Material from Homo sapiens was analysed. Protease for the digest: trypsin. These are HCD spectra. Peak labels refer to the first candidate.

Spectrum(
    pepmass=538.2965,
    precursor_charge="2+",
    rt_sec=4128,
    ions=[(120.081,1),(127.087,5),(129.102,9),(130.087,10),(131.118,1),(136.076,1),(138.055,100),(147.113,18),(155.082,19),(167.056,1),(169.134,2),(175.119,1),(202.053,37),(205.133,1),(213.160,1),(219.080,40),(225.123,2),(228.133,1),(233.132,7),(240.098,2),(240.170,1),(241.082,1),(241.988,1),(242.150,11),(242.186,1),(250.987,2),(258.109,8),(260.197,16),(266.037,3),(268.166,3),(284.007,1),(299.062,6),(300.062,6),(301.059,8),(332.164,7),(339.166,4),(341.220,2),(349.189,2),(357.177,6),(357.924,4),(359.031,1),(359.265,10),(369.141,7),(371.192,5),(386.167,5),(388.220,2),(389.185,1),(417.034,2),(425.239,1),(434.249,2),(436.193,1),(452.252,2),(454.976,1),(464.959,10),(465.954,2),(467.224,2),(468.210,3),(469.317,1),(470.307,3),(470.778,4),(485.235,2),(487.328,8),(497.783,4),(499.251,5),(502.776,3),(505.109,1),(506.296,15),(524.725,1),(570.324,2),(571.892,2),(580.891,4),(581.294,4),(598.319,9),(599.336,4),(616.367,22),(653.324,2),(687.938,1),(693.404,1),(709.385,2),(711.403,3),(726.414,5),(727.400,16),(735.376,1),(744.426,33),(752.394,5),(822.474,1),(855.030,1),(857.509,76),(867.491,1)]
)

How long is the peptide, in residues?
Its length is 9 residues.

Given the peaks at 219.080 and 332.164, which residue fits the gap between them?
Observed 113.084, residue mass 113.084, matched to leucine or isoleucine (L/I).

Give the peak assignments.
ion	m/z
y1	147.113
y2	260.197
y3	359.265
y4	487.328
y5	616.367
y6	744.426
y7	857.509
y8++	502.776
b2	219.080
b3	332.164
y1-H2O	129.102
y1-NH3	130.087
y2-H2O	242.186
y4-H2O	469.317
y5-NH3	599.336
y6-H2O	726.414
y6-NH3	727.400
y8-CH4SO++	470.778
b2-CH4SO	155.082
b3-CH4SO	268.166
b6-CH4SO	653.324
b7-CH4SO	752.394
p-CH4SO++	506.296
internal VL	213.160
internal QV	228.133
internal QE-H2O	240.098
internal LQ	242.150
internal QE	258.109
internal EQV-H2O	339.166
internal QVL	341.220
internal EQV	357.177
internal LQE	371.192
internal QEQ	386.167
internal M[+15.9949]LQ	389.185
internal QEQV	485.235
internal LQEQ	499.251

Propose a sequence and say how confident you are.
AM[+15.9949]LQEQVLK
Probability correct: 99%
Could also be: -

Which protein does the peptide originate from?
Interferon-inducible GTPase 5 (IRGC, Q6NXR0), residues 261 to 269.